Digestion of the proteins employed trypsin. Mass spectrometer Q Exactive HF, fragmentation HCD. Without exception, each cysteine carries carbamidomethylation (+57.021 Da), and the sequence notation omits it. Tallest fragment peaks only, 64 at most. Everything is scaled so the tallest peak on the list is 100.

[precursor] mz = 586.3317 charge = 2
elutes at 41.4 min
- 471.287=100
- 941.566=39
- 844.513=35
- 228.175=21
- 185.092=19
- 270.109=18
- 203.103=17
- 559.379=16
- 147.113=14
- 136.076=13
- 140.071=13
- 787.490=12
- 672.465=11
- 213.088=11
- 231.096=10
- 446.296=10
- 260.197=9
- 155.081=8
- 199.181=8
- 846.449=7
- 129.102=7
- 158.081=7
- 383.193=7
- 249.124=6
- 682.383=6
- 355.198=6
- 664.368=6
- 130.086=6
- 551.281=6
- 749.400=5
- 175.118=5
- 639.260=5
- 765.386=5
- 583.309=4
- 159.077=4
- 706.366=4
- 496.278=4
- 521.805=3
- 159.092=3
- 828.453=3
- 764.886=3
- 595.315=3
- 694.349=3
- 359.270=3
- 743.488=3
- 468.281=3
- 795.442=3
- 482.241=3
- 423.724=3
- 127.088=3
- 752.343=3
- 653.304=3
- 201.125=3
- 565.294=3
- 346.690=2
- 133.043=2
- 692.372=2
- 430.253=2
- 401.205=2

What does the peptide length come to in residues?
The peptide has 11 residues.

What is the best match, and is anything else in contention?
{"ETPGDILSVLK": 0.99}

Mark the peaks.
int. PG-CO at 127.088, y1-H2O at 129.102, y1-NH3 at 130.086, y1 at 147.113, int. PG at 155.081, int. LS at 201.125, a2 at 203.103, b2-H2O at 213.088, b2 at 231.096, y2 at 260.197, int. PGD at 270.109, int. PGDI at 383.193, y4 at 446.296, y9^2 at 471.287, int. PGDIL at 496.278, y10^2 at 521.805, y5 at 559.379, int. PGDILS at 583.309, y6 at 672.465, y7 at 787.490, y8 at 844.513, y9 at 941.566

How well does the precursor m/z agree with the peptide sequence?
By calculation the m/z is 586.3321, which means an error of -0.6 ppm.

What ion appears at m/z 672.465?
Peak m/z 672.465 -> y6: the last 6 residues (ILSVLK), charge 1+.

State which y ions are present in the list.
y1, y2, y4, y5, y6, y7, y8, y9 and y10.

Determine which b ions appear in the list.
b2.